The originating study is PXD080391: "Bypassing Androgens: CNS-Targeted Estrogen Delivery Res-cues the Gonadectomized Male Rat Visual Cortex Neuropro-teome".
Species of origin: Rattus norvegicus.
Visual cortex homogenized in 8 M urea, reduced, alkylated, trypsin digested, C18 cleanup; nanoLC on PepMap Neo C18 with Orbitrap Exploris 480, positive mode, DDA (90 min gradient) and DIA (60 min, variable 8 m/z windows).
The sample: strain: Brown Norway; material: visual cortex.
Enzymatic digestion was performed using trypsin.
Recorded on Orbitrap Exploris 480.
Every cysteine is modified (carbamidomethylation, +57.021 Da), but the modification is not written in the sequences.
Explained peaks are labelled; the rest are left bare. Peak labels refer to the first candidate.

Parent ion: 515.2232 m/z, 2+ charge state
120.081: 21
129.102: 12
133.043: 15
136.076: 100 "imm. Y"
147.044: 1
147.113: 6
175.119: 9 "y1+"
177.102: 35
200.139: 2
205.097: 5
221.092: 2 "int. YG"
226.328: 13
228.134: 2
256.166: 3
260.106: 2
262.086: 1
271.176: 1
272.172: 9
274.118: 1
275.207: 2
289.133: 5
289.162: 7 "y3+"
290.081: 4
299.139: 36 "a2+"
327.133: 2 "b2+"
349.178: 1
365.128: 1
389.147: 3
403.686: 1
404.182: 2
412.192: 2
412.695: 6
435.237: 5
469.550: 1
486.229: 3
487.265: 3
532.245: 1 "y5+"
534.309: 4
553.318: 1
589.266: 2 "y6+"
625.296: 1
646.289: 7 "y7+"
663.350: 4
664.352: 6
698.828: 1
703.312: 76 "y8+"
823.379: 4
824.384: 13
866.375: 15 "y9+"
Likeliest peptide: YYGGGNEGGR, firm
Mods: none
Molecular formula: C43H60N14O16
Calculated mass: 1028.4312 Da
Precursor mass error: +0.7 ppm
Bonds covered: 7 of 9
Protein's organism: Rattus norvegicus
Neutral mass: 1028.432 Da